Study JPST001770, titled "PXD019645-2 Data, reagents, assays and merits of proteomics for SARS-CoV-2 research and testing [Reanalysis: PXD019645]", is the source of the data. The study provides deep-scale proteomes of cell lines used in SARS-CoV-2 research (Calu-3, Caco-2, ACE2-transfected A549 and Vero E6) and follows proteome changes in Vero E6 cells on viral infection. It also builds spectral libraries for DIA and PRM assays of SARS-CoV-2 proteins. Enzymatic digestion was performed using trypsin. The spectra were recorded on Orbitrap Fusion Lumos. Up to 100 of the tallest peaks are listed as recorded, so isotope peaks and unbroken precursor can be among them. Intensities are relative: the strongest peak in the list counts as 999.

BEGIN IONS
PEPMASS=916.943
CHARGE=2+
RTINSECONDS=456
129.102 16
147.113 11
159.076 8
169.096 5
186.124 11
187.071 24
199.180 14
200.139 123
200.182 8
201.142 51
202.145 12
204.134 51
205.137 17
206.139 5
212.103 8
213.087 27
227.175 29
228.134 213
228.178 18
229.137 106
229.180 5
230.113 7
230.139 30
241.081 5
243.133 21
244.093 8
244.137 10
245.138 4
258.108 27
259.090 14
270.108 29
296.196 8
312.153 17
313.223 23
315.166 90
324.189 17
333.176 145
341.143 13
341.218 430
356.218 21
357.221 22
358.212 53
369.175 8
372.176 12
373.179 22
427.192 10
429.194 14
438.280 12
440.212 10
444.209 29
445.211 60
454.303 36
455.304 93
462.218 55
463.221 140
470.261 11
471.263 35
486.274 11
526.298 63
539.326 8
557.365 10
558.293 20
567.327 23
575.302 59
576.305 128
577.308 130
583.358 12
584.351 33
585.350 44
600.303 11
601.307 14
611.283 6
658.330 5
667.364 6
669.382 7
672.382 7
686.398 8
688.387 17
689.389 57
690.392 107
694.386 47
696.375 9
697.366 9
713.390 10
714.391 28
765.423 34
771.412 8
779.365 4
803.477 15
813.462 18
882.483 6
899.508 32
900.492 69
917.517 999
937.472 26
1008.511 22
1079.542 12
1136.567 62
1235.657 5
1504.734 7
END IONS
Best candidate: DAAAGPDVGAAGDAPAPAPNK, 90%
Molecular formula: C77H121N23O29; Explained intensity: 9%; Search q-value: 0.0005
Assignments: 147.113 (y1+), 358.212 (y3+), 526.298 (y5+), 694.386 (y7+), 765.423 (y8+), 937.472 (y10+), 1008.511 (y11+), 1079.542 (y12+), 1136.567 (y13+), 1504.734 (y17+), 187.071 (b2+), 258.108 (b3+), 129.102 (y1-H2O+), 159.076 (a2+), 230.113 (a3+)